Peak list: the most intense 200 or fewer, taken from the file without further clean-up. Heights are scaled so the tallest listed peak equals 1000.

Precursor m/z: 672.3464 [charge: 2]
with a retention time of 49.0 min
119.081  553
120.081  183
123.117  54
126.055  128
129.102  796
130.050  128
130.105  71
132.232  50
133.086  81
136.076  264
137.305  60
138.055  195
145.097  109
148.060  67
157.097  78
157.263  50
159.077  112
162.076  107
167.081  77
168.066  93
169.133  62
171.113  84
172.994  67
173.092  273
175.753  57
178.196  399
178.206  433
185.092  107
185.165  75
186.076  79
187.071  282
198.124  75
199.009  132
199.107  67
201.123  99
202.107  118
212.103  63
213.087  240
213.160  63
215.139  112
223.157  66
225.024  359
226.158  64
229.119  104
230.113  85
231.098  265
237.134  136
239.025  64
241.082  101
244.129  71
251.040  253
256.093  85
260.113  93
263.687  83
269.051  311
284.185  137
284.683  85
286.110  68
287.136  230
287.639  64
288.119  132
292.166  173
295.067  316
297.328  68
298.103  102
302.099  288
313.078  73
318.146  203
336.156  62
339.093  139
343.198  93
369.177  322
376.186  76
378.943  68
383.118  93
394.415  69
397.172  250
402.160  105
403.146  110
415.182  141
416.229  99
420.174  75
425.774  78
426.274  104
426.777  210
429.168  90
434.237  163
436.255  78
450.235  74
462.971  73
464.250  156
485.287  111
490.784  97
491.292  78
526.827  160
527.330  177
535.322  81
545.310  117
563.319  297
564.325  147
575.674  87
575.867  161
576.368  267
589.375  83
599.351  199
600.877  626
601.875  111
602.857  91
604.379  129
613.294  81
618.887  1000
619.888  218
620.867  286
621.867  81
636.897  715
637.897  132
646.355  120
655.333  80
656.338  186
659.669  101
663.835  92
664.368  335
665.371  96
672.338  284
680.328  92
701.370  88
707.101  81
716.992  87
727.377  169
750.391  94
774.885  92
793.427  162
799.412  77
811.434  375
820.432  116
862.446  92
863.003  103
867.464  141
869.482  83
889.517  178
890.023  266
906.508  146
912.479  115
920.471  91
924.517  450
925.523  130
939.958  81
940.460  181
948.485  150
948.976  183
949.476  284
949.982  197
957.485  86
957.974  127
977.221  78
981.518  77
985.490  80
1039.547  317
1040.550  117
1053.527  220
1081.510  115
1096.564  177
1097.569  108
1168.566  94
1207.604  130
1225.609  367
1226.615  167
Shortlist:
  ATYKVTFLDGET-(-0.98) - 0.99
Modifications: amidation on the C-terminus; Calculated mass: 1342.6769 Da; Precursor mass error: +1.0 ppm; Matched intensity: 26%; Bonds covered: 10 of 11; Observed mass: 1342.678 Da
Fragment annotation: 119.08 y1 | 120.08 Imm-F | 136.08 Imm-Y | 145.10 a2 | 173.09 b2 | 230.11 y2-H2O | 287.14 y3-H2O | 302.10 DGE internal | 318.15 b3-H2O | 336.16 b3 | 376.19 FLD internal | 402.16 y4-H2O | 415.18 LDGE internal | 420.17 y4 | 436.26 a4 | 464.25 b4 | 535.32 a5 | 545.31 b5-H2O | 563.32 b5 | 564.33 b5 iso1 | 646.36 b6-H2O | 663.84 precursor-NH3^2+ | 664.37 b6 | 665.37 b6 iso1 | 680.33 y6 | 793.43 b7-H2O | 811.43 b7 | 906.51 b8-H2O | 924.52 b8 | 925.52 b8 iso1 | 1039.55 b9 | 1040.55 b9 iso1 | 1096.56 b10 | 1097.57 b10 iso1 | 1207.60 b11-H2O | 1225.61 b11 | 1226.62 b11 iso1

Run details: Species sampled: Physcomitrium patens. Peptidomic mass spectrometry of the moss Physcomitrella patens was used to validate translation of small open reading frames predicted in long non-coding RNAs. Sample conditions: material: gametophore; extract: endogenous peptides. Digestion enzyme: none used. Precursors were fragmented using HCD; instrument: Q Exactive HF.